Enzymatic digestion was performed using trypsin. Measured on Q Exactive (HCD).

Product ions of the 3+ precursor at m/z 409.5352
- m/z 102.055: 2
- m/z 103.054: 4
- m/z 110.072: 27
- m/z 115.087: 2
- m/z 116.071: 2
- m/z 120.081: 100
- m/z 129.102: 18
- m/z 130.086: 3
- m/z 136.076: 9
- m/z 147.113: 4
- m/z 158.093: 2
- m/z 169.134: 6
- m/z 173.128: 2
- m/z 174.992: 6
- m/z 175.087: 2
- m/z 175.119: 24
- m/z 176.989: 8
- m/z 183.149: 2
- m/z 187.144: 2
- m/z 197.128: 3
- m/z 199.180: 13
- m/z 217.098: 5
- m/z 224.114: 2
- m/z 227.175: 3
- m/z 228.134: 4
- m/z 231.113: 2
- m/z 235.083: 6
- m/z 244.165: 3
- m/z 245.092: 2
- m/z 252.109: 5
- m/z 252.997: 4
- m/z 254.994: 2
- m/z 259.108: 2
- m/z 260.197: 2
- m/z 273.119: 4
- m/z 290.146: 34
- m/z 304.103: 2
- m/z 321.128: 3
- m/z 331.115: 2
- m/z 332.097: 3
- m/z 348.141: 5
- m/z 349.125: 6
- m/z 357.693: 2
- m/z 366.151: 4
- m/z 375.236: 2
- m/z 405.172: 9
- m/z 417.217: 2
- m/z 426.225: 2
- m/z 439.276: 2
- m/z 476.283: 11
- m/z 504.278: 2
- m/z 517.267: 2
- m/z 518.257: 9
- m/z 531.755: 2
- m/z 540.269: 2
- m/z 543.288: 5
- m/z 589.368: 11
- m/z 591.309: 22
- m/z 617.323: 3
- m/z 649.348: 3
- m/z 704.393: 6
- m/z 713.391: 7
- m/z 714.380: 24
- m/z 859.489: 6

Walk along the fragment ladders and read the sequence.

Precursor at m/z 409.5352 and 3+, hence neutral mass 1225.584 Da.

Reading the y ions from the C-terminus, with water plus a proton (19.018) as the start:
y1 175.119: +156.101 = R
y2 290.146: +115.027 = D
y3 405.172: +115.026 = perhaps D
y4 518.257: +113.085 = L/I
y5 617.323: +99.066 = V
y6 714.380: +97.057 = P
Subtracting the last y ion from MH+: 512.21 = an unassigned stretch

That gives <gap 512.21>PVL<gap 115.026>DR; these steps do not settle the rest. L = Leu or Ile.

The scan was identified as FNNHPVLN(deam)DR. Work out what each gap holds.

512.21 = FNNH (calculated 512.213)
115.026 = N(deam) (calculated 115.027)
Peptide mass: 1225.584 Da (calculated).

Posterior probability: 99%
Fragment assignments:
- imm(H), 110.072
- imm(F), 120.081
- y1-NH3, 158.093
- int(PV-CO), 169.134
- y1, 175.119
- int(PV), 197.128
- int(NH-CO), 224.114
- b2-NH3, 245.092
- int(NH), 252.109
- y2-NH3, 273.119
- y2, 290.146
- y6²⁺, 357.693
- int(NNH), 366.151
- y3, 405.172
- y7-H2O²⁺, 417.217
- y7²⁺, 426.225
- y4, 518.257
- y9-NH3²⁺, 531.755
- y9²⁺, 540.269
- y5, 617.323
- y6, 714.380